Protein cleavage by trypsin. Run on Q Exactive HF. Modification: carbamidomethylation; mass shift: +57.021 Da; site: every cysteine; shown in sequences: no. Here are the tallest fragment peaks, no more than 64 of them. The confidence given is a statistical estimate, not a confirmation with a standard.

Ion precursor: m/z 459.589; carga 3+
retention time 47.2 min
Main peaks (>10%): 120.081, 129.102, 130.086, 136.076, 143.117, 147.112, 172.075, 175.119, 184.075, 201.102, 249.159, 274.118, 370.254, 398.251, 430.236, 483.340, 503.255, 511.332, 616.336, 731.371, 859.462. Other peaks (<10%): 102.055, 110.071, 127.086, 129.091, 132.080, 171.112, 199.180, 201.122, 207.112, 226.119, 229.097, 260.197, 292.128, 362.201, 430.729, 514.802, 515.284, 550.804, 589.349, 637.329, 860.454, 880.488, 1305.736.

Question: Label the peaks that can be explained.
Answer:
ion	m/z
y1	175.119
y4	503.255
y5	616.336
y6	731.371
y7	859.462
y7(2+)	430.236
y9(2+)	515.284
y10(2+)	550.804
a2	249.159
YAG internal	292.128
immonium E	102.055
immonium Y	136.076

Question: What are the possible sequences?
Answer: {"LYAGLKDLAQER": "secure, 99%"}

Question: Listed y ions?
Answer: y1, y4, y5, y6, y7, y9 and y10.

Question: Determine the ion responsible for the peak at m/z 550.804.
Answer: m/z 550.804 is due to y10(2+), that is, the last 10 residues (AGLKDLAQER), charge 2+.